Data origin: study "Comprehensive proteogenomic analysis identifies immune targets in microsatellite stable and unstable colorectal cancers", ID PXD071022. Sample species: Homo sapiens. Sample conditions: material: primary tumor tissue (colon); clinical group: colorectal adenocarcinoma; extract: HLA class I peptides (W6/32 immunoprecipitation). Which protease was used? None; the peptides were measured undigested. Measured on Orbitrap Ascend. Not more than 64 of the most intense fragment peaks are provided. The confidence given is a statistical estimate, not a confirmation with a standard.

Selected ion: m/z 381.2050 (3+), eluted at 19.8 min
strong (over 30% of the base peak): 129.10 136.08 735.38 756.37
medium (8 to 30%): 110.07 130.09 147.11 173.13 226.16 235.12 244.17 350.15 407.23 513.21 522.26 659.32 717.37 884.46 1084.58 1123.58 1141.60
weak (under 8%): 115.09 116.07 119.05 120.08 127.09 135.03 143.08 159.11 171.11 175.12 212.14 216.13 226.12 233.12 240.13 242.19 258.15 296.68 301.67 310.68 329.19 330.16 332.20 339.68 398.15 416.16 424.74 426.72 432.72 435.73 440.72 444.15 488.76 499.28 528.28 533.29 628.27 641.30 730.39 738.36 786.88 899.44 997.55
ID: GSLKPHDYPK (confidence 99%)
Formula: C52H80N14O15; Precursor mass error: +0.4 ppm; Explained intensity: 77%; Bonds covered: 9 of 9; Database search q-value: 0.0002; Protein: Phytanoyl-CoA dioxygenase, peroxisomal (PHYH, O14832); Location: 215-224
Fragment matches: imm. H = 110.07; y1-H2O = 129.10; y1-NH3 = 130.09; imm. Y = 136.08; y1 = 147.11; y2-H2O = 226.16; int PH = 235.12; b3-H2O = 240.13; int LK = 242.19; y2 = 244.17; b3 = 258.15; b6-H2O²⁺ = 301.67; b6²⁺ = 310.68; y5²⁺ = 330.16; int PHD = 350.15; y3 = 407.23; int HDY = 416.16; b8-H2O²⁺ = 440.72; y8²⁺ = 499.28; int PHDY = 513.21; y4 = 522.26; y5-H2O = 641.30; y5 = 659.32; b7-H2O = 717.37; b7 = 735.38; y6-H2O = 738.36; y6 = 756.37; y7 = 884.46; y8 = 997.55; y9 = 1084.58; parent = 1141.60